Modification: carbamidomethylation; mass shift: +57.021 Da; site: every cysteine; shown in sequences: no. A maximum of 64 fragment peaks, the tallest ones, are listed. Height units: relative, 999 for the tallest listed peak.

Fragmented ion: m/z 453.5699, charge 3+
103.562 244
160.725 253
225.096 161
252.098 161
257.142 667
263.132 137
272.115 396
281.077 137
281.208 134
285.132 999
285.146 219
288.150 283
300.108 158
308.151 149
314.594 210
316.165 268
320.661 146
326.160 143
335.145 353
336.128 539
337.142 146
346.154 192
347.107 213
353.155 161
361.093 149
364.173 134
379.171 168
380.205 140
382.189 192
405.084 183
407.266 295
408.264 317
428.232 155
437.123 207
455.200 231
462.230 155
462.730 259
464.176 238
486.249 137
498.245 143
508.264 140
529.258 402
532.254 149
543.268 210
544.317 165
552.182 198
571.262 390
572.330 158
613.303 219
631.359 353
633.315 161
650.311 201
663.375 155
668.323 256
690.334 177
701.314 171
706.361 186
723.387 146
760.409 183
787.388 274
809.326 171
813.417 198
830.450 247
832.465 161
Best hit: HFPFAQSHFLK [confident, 99%]
Formula: C67H91N17O14 | Theoretical neutral mass: 1357.6931 Da | Error: -3.9 ppm | Share of listed intensity explained: 31% | Cleavages seen: 7 of 10 | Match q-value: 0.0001 | Observed mass: 1357.688 Da
Peak labels: 407.266 -> y3; 544.317 -> y4; 631.359 -> y5; 380.205 -> y6++; 830.450 -> y7; 285.132 -> b2; 382.189 -> b3; 529.258 -> b4; 813.417 -> y7-NH3; 364.173 -> b3-H2O; 257.142 -> a2; 316.165 -> int(PFA); 335.145 -> int(QSH-H2O); 353.155 -> int(QSH)

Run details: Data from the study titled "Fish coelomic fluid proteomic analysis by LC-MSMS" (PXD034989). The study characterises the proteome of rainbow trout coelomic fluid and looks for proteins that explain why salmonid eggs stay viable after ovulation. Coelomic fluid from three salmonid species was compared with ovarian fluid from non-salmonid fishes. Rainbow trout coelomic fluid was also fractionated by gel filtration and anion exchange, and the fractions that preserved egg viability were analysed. The sample was digested using trypsin. Instrument: timsTOF Pro.